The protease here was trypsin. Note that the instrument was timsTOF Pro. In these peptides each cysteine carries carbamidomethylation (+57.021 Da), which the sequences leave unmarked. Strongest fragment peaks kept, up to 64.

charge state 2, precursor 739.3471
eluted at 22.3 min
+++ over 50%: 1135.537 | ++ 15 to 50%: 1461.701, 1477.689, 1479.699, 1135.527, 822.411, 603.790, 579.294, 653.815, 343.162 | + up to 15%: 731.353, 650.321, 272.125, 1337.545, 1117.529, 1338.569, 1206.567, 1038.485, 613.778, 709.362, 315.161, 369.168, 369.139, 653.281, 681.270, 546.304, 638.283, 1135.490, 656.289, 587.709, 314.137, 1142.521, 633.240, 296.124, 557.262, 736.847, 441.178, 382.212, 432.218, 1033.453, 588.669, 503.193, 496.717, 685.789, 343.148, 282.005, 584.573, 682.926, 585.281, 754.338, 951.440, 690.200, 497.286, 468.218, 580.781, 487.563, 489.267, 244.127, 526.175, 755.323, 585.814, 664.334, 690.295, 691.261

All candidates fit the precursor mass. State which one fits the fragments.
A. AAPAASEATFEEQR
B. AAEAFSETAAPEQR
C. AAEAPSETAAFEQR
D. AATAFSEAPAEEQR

AAEAPSETAAFEQR (C).

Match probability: 99%
Interpreted peaks:
* 432.22 = y3+ +EQR
* 579.29 = y4+ +F
* 650.32 = y5+ +A
* 822.41 = y7+ +TA
* 951.44 = y8+ +E
* 1038.49 = y9+ +S
* 1135.54 = y10+ +P
* 1206.57 = y11+ +A
* 603.79 = y11++
* 272.13 = b3+ +AAE
* 343.16 = b4+ +A
* 656.29 = b7+ +PSE
* 1117.53 = y10-H2O+
* 638.28 = b7-H2O+
* 244.13 = a3+
* 1477.69 = p+
* 296.12 = int(PSE-H2O)
* 314.14 = int(PSE)